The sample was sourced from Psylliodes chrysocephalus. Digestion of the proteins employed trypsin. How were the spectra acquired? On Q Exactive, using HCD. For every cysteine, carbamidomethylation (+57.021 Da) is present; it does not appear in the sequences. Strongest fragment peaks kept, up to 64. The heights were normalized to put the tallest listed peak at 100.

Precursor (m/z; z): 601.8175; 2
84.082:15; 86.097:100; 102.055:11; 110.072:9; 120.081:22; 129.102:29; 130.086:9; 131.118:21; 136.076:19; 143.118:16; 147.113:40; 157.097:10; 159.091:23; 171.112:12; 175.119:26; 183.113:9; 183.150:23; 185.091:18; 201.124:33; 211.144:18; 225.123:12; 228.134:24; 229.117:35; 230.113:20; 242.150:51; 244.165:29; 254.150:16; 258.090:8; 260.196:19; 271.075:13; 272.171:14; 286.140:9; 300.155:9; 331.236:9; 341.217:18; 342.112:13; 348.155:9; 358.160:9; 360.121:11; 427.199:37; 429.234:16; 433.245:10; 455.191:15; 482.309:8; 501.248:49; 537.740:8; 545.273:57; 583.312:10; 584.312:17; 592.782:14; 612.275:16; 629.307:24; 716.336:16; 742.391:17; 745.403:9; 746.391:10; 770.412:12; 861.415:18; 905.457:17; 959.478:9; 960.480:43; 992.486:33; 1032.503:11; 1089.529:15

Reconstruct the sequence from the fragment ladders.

The precursor appears at m/z 601.8175 with charge 2+; its neutral mass is 1201.620 Da.

The y-ion series, read from the C-terminus, with a start of 19.018 (water plus a proton):
y1 147.113: +128.095 = K
y2 244.165: +97.052 = P
y4 501.248: +257.083 = a gap that could be C(+57.02) + P, or E + Q
y5 629.307: +128.059 = Q
y6 742.391: +113.084 = L/I
y7 905.457: +163.066 = Y
y8 992.486: +87.029 = S
y9 1089.529: +97.043 = P
Subtracting the last y ion from MH+: 113.10 = L/I

Putting the steps together: LPSYLQ{257.083}PK. This is not a full sequence. L is written for L/I.

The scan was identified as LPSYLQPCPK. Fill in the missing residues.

- PC[Carbamidomethyl]: calculated 257.083, observed 257.083
Total: 1201.617 Da calculated, 1201.620 Da from the precursor.

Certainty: high
Peak annotations:
84.082 Imm-K-NH3
86.097 Imm-L/I
129.102 y1-H2O
130.086 y1-NH3
136.076 Imm-Y
147.113 y1
183.150 a2
211.144 b2
244.165 y2
348.155 int. PSY
501.248 y4
545.273 y9^2
612.275 y5-NH3
629.307 y5
742.391 y6
905.457 y7
992.486 y8
1089.529 y9